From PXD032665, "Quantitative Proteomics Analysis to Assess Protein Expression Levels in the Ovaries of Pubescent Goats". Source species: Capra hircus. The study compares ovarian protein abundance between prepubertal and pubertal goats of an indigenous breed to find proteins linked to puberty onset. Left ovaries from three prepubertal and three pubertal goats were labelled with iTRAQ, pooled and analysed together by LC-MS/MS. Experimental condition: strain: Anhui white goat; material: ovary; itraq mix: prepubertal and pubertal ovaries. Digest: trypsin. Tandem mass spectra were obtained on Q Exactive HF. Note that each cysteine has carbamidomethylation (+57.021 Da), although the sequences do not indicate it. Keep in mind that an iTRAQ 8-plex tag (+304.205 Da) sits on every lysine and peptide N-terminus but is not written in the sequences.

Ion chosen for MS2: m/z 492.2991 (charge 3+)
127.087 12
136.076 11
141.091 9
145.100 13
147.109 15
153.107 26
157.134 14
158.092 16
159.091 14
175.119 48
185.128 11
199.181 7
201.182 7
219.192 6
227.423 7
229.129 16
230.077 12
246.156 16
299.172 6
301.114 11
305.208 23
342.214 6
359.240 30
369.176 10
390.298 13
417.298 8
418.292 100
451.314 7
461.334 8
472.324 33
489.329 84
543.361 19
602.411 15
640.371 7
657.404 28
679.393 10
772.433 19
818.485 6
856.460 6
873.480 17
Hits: {"IALTDNALIAR": 0.99}
Modified residues: only the fixed ones
Molecular formula: C58[13C]7H115N18[15N]O19
Monoisotopic mass: 1473.8822 Da
Intensity explained: 72%
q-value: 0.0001
Observed mass: 1473.875 Da
Order taken from the database: none
Fragment assignments:
418.292,b1
489.329,b2
175.119,y1
472.324,y4
359.240,y3
657.404,y6
772.433,y7
543.361,y5
873.480,y8
246.156,y2
158.092,y1-NH3
229.129,y2-NH3
157.134,internal AL-CO
390.298,a1
230.077,internal DN
301.114,internal DNA
185.128,internal AL
461.334,a2
640.371,y6-NH3
342.214,y3-NH3
818.485,b5
299.172,internal NAL
856.460,y8-NH3